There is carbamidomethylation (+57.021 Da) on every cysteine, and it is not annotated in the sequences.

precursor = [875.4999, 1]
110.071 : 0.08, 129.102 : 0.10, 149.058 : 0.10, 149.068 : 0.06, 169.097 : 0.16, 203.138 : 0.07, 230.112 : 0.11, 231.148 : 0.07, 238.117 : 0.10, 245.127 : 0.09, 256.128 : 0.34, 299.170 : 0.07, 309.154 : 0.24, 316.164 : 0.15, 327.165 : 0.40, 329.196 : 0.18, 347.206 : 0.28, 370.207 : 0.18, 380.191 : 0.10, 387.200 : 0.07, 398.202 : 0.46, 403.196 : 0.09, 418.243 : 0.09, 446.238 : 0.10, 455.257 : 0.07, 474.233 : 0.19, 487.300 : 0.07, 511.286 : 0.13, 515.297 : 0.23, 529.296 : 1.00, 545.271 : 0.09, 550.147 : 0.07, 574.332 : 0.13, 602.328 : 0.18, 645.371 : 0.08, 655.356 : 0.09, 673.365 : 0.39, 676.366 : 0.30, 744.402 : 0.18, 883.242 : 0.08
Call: KAFPASAAL, very high
Modified residues: none
Chemical formula: C41H66N10O11
Explained intensity: 73%
Bonds covered: 6 of 8
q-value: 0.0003
Peak annotations: 203.138 -> y2 +AL, 529.296 -> y6, 676.366 -> y7 +F, 347.206 -> b3 +KAF, 515.297 -> b5 +PA, 602.328 -> b6 +S, 673.365 -> b7 +A, 744.402 -> b8 +A, 511.286 -> y6-18, 655.356 -> b7-18, 487.300 -> a5, 574.332 -> a6, 645.371 -> a7, 169.097 -> int PA, 230.112 -> int ASA, 238.117 -> int PAS-18, 245.127 -> int FP, 256.128 -> int PAS, 316.164 -> int AFP, 327.165 -> int PASA, 387.200 -> int AFPA, 398.202 -> int PASAA, 403.196 -> int FPAS

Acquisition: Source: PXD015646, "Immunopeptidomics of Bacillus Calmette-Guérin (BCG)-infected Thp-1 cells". The sample: organism: Homo sapiens infected with Mycobacterium bovis BCG; strain: THP-1; material: macrophage-like cells (PMA-differentiated); treatment: infection with BCG-GFP; extract: HLA class I-bound peptides (W6/32 immunoprecipitation); fraction: pooled odd HPLC fractions. The peptides were analyzed without enzymatic digestion. Acquisition was done on Orbitrap Fusion Lumos.